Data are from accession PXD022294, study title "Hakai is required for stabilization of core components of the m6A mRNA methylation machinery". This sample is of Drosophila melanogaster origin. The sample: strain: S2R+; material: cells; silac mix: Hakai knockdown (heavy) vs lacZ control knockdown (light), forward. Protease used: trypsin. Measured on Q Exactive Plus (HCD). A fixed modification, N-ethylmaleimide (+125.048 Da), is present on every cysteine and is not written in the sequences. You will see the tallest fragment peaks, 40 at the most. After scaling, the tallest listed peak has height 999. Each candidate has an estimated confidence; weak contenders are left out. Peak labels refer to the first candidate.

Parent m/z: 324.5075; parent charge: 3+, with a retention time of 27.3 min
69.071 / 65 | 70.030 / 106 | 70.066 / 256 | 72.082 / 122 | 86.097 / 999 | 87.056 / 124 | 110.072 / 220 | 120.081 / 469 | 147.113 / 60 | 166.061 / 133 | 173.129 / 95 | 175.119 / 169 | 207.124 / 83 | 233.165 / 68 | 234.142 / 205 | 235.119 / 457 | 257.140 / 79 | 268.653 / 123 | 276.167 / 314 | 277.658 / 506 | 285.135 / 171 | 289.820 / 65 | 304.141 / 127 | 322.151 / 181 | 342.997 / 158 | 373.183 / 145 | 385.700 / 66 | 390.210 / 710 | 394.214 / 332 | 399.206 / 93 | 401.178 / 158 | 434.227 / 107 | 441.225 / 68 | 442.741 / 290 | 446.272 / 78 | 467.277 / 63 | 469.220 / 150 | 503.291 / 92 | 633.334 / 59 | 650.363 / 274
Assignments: immonium L/I 86.10; y3 390.21; immonium F 120.08; internal PH 235.12; y6 2+ 394.21; y2 276.17; y7 2+ 442.74; y5 650.36; immonium P 70.07; immonium H 110.07; b3 322.15; internal HF 285.14; y1 175.12; b4 469.22; y3-NH3 373.18; b3-H2O 304.14; immonium N 87.06; y7-NH3 2+ 434.23; y4 503.29; internal PH-CO 207.12; internal HF-CO 257.14; a4 441.23; y6-NH3 2+ 385.70; y5-NH3 633.33
Interpretation: SPHFINTR
Assignment confidence: secure, 99%
PTMs: none
Mass error: +2.3 ppm
Bonds covered: 7 of 7
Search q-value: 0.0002